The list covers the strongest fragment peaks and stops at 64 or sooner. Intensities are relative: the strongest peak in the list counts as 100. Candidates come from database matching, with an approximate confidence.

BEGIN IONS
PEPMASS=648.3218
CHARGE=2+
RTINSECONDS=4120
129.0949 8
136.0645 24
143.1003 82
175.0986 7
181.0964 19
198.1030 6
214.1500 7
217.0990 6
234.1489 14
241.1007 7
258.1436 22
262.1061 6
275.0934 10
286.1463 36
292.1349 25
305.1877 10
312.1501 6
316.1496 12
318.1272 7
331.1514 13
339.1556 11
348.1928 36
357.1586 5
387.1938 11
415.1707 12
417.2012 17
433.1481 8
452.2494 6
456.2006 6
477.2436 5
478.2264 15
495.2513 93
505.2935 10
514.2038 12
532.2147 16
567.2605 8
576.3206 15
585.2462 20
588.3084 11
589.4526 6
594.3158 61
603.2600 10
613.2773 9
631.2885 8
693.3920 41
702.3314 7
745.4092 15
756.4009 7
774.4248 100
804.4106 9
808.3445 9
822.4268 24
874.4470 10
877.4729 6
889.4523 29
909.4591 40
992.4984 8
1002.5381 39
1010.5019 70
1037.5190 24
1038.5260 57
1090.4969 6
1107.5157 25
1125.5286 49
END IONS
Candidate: [+57.0215]-LDTSEVVFNSK
Reliability: 90%
Chemical formula: C56H90N14O21
Calculated mass: 1294.6405 Da
Precursor error: -8.8 ppm
Matched intensity: 46%
Cleavages seen: 9 of 10
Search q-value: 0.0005
Organism: Homo sapiens
Order not fixed by the main ion series: S10-K11
Fragment matches:
y2+ 234.1489
y3+ 348.1928
y4+ 495.2513
y5+ 594.3158
y6+ 693.3920
y7+ 822.4268
y8+ 909.4591
y9+ 1010.5019
y10+ 1125.5286
b3+ 387.1938
b5+ 603.2600
b6+ 702.3314
y4-H2O+ 477.2436
y4-NH3+ 478.2264
y5-H2O+ 576.3206
y7-H2O+ 804.4106
y9-H2O+ 992.4984
y10-H2O+ 1107.5157
b4-H2O+ 456.2006
b5-H2O+ 585.2462
a2+ 258.1436
internal SEV 316.1496
internal TSE 318.1272

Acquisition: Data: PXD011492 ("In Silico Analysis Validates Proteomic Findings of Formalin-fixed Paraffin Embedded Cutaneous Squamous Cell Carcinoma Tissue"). The biological source of the sample is Homo sapiens. Conditions of this sample: material: skin tissue, formalin-fixed paraffin-embedded, laser-capture microdissected; clinical group: cutaneous squamous cell carcinoma tumor. enzyme=trypsin. Tandem mass spectra were obtained on LTQ Orbitrap.